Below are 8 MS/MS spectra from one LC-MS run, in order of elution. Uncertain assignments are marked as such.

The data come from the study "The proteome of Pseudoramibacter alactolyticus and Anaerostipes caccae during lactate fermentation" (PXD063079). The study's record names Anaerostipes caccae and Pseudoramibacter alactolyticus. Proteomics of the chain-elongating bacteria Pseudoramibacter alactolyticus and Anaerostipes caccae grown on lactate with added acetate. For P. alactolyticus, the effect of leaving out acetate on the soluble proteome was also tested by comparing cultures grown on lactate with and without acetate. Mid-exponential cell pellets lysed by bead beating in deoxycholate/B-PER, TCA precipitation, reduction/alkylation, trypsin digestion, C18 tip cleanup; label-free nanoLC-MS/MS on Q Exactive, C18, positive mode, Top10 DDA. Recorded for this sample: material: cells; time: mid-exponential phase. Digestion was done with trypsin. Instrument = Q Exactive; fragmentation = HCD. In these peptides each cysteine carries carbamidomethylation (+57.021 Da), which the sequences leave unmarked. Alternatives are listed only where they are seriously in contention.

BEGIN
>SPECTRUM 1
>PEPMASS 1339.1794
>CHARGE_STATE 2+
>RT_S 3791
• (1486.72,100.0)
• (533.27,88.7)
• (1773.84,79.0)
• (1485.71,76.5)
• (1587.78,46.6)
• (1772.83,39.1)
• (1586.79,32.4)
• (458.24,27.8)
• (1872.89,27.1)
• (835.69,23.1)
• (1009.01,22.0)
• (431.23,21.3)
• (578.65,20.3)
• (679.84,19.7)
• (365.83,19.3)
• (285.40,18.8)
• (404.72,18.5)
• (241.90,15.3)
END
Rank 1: GGTFLLNTVWTPEQINEELPASMK as its M+2 isotope (prob. 40%) or GGTFLLNTVWTPEQIN(+0.98)EELPASMK as its M+1 isotope (prob. 10%)
Marked peaks (first sequence):
| m/z | ion |
|---|---|
| 1486.72 | y(13) isotope |
| 533.27 | y(5) |
| 1773.84 | y(15) isotope |
| 1485.71 | y(13) |
| 1772.83 | y(15) |
| 1586.79 | y(14) |
| 458.24 | b(5)-H2O |

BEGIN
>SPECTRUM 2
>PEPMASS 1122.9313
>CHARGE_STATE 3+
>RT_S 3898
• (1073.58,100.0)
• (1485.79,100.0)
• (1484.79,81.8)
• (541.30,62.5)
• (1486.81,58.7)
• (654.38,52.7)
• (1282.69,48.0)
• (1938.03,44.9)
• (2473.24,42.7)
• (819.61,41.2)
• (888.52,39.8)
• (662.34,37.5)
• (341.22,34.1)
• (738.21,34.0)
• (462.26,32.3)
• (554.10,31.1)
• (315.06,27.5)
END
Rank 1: QIVAEIPDGATLQLGIGGM(+15.99)PNTVGQLIAESDLK as its M+2 isotope (prob. 50%) or QIVAEIP(+15.99)DGATLQLGIGGMPNTVGQLIAESDLK as its M+2 isotope (prob. 5%)
Marked peaks (first sequence):
| m/z | ion |
|---|---|
| 1073.58 | y(10) |
| 1485.79 | y(14) isotope |
| 1484.79 | y(14) |
| 541.30 | b(5) |
| 654.38 | b(6) |
| 662.34 | y(6) |
| 341.22 | b(3) |
| 462.26 | y(4) |

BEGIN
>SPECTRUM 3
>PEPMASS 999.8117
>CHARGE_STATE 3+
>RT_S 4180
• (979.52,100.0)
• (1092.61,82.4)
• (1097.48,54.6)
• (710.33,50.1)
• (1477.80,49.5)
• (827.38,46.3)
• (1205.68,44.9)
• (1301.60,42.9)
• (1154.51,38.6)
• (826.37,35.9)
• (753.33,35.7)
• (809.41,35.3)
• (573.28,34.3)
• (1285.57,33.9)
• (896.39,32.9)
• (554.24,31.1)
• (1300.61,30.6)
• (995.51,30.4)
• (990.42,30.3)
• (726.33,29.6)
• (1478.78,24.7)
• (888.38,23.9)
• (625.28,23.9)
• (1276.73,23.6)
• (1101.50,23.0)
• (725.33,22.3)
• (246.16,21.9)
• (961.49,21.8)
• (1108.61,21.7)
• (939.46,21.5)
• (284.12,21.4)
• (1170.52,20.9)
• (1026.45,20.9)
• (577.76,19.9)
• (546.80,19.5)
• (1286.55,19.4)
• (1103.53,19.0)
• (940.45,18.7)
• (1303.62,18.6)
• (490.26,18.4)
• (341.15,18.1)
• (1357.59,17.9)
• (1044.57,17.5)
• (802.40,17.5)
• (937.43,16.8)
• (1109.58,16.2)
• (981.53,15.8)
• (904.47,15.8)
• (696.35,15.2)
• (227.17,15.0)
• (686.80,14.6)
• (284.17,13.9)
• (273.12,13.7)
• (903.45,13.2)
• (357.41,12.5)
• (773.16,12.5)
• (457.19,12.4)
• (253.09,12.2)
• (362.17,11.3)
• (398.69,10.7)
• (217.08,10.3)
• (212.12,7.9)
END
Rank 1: AVMHDAQCLAGM(+15.99)AFSNALLGIVHSMAHK as its M+1 isotope (prob. 50%) or AVMHDAQCLAGM(+15.99)AFSN(+0.98)ALLGIVHSMAHK (prob. 40%)
Source protein: Alcohol dehydrogenase, iron-dependent (HMP0721_2053, E6MJ68) | Protein positions: 245-272
Marked peaks (first sequence):
| m/z | ion |
|---|---|
| 979.52 | y(9) |
| 1092.61 | y(10) |
| 1097.48 | b(10) |
| 710.33 | y(6) |
| 1477.80 | y(14) |
| 1205.68 | y(11) |
| 1154.51 | b(11) |
| 753.33 | b(7) |
| 809.41 | y(7) |
| 573.28 | y(5) |
| 896.39 | b(17)²⁺ |
| 554.24 | b(5) |
| 625.28 | b(6) |
| 1276.73 | y(12) |
| 961.49 | y(9)-H2O |
| 1026.45 | b(9) |
| 577.76 | b(11)²⁺ |
| 546.80 | y(10)²⁺ |
| 490.26 | y(9)²⁺ |
| 904.47 | y(8)-H2O |
| 227.17 | internal-LL |
| 686.80 | b(13)²⁺ |
| 284.17 | y(2) |
| 273.12 | internal-SNA |
| 457.19 | b(8)²⁺ |

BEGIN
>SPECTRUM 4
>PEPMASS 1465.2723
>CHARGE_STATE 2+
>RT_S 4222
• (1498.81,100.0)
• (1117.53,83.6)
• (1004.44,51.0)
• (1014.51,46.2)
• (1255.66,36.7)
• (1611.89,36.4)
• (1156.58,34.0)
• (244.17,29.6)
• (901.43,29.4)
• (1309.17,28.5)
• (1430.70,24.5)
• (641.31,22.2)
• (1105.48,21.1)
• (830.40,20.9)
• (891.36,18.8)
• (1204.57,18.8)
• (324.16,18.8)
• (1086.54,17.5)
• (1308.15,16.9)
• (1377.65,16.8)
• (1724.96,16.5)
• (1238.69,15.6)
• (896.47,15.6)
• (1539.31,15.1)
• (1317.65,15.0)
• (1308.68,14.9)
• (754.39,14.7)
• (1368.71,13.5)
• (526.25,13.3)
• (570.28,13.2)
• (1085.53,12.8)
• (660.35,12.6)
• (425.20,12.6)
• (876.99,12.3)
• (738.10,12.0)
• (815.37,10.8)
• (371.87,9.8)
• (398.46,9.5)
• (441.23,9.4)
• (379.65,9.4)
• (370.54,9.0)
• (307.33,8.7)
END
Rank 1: VITPPETTM(+15.99)SMIIPYPTLEEAIAAVPK as its M+1 isotope (prob. 30%) or VITPPETTMSM(+15.99)IIPYPTLEEAIAAVPK as its M+1 isotope (prob. 15%) or VITPP(+15.99)ETTMSMIIPYPTLEEAIAAVPK as its M+1 isotope (prob. 10%) or VITP(+15.99)PETTMSMIIPYPTLEEAIAAVPK as its M+1 isotope (prob. 10%)
Marked peaks (first sequence):
| m/z | ion |
|---|---|
| 1498.81 | y(14) |
| 1611.89 | y(15) |
| 244.17 | y(2) |
| 641.31 | internal-PTLEEA |
| 1204.57 | b(11) |
| 324.16 | internal-PPE |
| 1308.15 | y(24)²⁺ |
| 1724.96 | y(16) |
| 1238.69 | y(12) |
| 1317.65 | b(12) |
| 526.25 | internal-PPETT |
| 570.28 | internal-PTLEE |
| 425.20 | internal-TPPE |
| 441.23 | internal-PTLE |

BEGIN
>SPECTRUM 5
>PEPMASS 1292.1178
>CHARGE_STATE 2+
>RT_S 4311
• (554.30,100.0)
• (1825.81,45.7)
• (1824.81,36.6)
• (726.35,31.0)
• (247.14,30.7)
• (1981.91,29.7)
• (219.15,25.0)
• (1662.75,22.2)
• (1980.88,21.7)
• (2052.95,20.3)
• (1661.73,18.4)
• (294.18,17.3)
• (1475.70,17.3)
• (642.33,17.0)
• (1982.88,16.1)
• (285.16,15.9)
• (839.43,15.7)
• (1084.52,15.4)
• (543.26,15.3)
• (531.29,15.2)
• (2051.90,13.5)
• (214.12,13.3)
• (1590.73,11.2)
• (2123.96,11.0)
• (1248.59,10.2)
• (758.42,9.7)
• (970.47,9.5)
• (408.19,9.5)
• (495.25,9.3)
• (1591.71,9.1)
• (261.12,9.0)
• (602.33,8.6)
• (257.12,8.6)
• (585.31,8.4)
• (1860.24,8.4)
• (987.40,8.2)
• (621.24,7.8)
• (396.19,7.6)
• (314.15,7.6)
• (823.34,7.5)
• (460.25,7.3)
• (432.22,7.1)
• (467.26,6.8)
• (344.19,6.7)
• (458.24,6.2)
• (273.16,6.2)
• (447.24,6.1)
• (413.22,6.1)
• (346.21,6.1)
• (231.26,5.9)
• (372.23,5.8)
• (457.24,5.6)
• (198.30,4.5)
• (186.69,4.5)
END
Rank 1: FVVNAAGVYADDIYNMIGDPYFK as its M+1 isotope (prob. 99%)
Modified residues: none | Source protein: FAD dependent oxidoreductase (HMP0721_2298, E6MJW3) | Protein positions: 217-239 | Order not fixed by the main ion series: F1-V2, G7-V8, D12-Y14, G18-D19, F22-K23
Marked peaks:
| m/z | ion |
|---|---|
| 554.30 | y(4) |
| 1825.81 | y(15) isotope |
| 1824.81 | y(15) |
| 726.35 | y(6) |
| 247.14 | b(2) |
| 219.15 | a(2) |
| 1980.88 | y(17) |
| 1661.73 | y(14) |
| 294.18 | y(2) |
| 1475.70 | y(12) |
| 642.33 | b(7)-NH3 |
| 285.16 | internal-VNA |
| 839.43 | y(7) |
| 1084.52 | y(9) |
| 531.29 | b(5) |
| 214.12 | internal-VN |
| 1590.73 | y(13) |
| 758.42 | b(8) |
| 970.47 | y(8) |
| 408.19 | internal-PYF |
| 261.12 | internal-PY |
| 602.33 | b(6) |
| 257.12 | internal-NAA |
| 585.31 | b(6)-NH3 |
| 314.15 | internal-NAAG |
| 460.25 | b(4) |
| 346.21 | b(3) |
| 457.24 | y(3) |

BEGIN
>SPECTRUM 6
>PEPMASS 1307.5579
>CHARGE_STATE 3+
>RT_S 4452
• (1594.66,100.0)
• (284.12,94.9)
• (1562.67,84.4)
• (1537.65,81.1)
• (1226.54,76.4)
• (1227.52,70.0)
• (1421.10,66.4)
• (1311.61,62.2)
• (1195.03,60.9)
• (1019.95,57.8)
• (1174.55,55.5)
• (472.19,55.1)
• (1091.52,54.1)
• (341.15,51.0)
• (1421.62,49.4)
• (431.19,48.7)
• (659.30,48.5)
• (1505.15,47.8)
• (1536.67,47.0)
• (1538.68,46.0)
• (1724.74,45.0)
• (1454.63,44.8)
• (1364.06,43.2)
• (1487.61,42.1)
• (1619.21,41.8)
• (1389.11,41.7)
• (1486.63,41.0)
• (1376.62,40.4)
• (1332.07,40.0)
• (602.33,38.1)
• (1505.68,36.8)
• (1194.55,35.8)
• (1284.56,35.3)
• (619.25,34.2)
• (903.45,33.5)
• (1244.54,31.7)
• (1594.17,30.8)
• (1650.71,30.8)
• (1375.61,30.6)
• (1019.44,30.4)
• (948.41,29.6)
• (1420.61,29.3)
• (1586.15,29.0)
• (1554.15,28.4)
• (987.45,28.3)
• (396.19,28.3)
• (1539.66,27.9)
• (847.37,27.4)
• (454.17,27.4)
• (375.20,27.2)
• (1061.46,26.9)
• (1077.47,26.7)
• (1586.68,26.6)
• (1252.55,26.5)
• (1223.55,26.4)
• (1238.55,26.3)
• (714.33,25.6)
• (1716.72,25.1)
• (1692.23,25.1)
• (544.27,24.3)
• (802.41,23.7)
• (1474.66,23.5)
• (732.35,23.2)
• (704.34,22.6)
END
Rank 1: MGPGEFLDTMICDGLEDTFNHYHM(+15.99)GMTAENIAER as its M+2 isotope (prob. 95%)
Modified residues: oxidation on M24 | Source protein: Acetyl-CoA acetyltransferase (HMP0721_1667, E6MHW2) | Protein positions: 140-173 | Order not fixed by the main ion series: M1-E5, C12-D13, G14-D17, T18-H21, G25-M26, N30-I31, A32-R34
Marked peaks:
| m/z | ion |
|---|---|
| 1594.66 | b(28)²⁺ |
| 284.12 | internal-PGE |
| 1226.54 | y(21)²⁺ |
| 1311.61 | y(12)-CH4SO |
| 1019.95 | y(17)²⁺ isotope |
| 1174.55 | b(11)-H2O |
| 472.19 | b(5) |
| 1091.52 | y(10) |
| 341.15 | internal-GPGE |
| 431.19 | internal-PGEF |
| 659.30 | internal-PGEFLD |
| 1536.67 | y(26)²⁺ |
| 1538.68 | y(13) |
| 1364.06 | y(23)²⁺ |
| 1376.62 | y(12) isotope |
| 1332.07 | b(23)-H2O²⁺ |
| 602.33 | y(5) |
| 1194.55 | y(21)-CH4SO²⁺ |
| 619.25 | b(6) |
| 903.45 | y(8) |
| 1594.17 | y(27)²⁺ |
| 1650.71 | y(28)²⁺ |
| 1375.61 | y(12) |
| 1019.44 | y(17)²⁺ |
| 948.41 | b(9) |
| 1420.61 | y(24)²⁺ |
| 1586.15 | b(28)-NH3²⁺ |
| 987.45 | y(17)-CH4SO²⁺ |
| 847.37 | b(8) |
| 454.17 | b(5)-H2O |
| 375.20 | y(3) |
| 1061.46 | b(10)-H2O |
| 1238.55 | y(11) |
| 714.33 | b(7)-H2O |
| 802.41 | y(7) |
| 732.35 | b(7) |
| 704.34 | a(7) |

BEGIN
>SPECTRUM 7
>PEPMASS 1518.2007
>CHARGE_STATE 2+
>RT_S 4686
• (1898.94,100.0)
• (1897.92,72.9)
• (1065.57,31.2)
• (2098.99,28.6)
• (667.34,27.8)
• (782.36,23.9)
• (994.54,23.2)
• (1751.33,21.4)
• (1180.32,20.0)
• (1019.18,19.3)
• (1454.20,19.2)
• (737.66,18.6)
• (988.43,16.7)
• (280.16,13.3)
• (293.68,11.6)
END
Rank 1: AVYDNMNEAEPMDQFTLAIVDDLTYR as its M+1 isotope (prob. 55%)
Marked peaks:
| m/z | ion |
|---|---|
| 1897.92 | y(16) |
| 1065.57 | y(9) |
| 667.34 | y(5) |
| 782.36 | y(6) |
| 994.54 | y(8) |

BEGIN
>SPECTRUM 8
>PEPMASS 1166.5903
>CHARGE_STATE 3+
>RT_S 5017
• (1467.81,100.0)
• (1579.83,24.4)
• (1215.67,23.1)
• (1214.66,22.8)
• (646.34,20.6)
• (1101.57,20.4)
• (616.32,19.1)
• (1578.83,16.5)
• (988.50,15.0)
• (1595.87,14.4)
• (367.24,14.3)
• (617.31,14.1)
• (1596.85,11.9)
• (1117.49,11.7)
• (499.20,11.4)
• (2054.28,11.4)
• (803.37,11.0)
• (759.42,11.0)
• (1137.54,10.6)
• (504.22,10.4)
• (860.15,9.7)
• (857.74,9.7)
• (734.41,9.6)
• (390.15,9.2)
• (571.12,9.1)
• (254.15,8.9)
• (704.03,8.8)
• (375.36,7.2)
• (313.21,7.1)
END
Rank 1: M(+15.99)NQIISYDLDNYTVTIQPGVLLNDLAEDALK as its M+2 isotope (prob. 55%) or M(+15.99)NQIISYDLDN(+0.98)YTVTIQPGVLLNDLAEDALK as its M+1 isotope (prob. 25%)
Marked peaks (first sequence):
| m/z | ion |
|---|---|
| 1467.81 | y(14) |
| 1579.83 | y(15)-NH3 isotope |
| 1215.67 | y(11) isotope |
| 1214.66 | y(11) |
| 646.34 | y(6) |
| 1101.57 | y(10) |
| 616.32 | b(5) |
| 1578.83 | y(15)-NH3 |
| 988.50 | y(9) |
| 1595.87 | y(15) |
| 367.24 | internal-PGVL |
| 759.42 | y(7) |
| 734.41 | y(14)²⁺ |
| 390.15 | b(3) |
| 254.15 | internal-PGV |